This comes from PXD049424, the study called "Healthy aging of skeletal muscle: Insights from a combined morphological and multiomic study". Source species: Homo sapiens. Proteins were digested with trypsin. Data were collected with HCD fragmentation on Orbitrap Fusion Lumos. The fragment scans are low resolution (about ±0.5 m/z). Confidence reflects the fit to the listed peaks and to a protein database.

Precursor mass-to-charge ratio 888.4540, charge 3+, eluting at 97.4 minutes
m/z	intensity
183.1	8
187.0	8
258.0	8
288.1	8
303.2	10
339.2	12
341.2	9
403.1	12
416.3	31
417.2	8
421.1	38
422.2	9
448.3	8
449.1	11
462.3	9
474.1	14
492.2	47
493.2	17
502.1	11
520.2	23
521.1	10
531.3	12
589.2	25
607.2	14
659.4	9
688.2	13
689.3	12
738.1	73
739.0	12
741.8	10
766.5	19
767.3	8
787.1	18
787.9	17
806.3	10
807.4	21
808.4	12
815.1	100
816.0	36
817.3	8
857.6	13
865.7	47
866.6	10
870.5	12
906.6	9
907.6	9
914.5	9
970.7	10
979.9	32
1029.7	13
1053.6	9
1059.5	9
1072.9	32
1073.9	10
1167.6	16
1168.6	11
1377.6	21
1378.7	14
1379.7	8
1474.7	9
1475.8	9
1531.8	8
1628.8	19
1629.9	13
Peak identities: y(2) +RK 303.2; y(3) +I 416.3; y(4) +D 531.3; y(6) +FE 807.4; y(7) +V 906.6; y(8) +F 1053.6; y(9) +N 1167.6; y(11) +PI 1377.6; y(12) +P 1474.7; y(12)++ 738.1; y(13) +G 1531.8; y(13)++ 766.5; y(14) +P 1628.8; y(14)++ 815.1; y(15)++ +T 865.7; y(17)++ +LD 979.9; y(19)++ +SV 1072.9; b(4) 421.1; b(5) +V 520.2; b(6) +S 607.2; y(17)-H2O++ 970.7; b(4)-H2O 403.1; b(5)-H2O 502.1; b(6)-H2O 589.2; b(7)-H2O 688.2; b(17)-H2O++ 870.5; a(5) or y(12)+++ 492.2; y(3) M+1 417.2; b(4) M+1 422.2; b(5) M+1 521.1; y(6) M+1 808.4; y(9) M+1 1168.6; y(11) M+1 1378.7; y(12) M+1 1475.8; y(14) M+1 1629.9
Assignment: APC[+47.9847]TVSVLDTPGPPINFVFEDIRK - fairly high
Cleavages seen: 16 of 23
Source protein: Titin (TTN, Q8WZ42)
Residues: 15719-15742
Species: Homo sapiens
Neutral mass: 2662.340 Da
Order taken from the database: A1-T4, L8-D9, P14-I15, F19-E20, R23-K24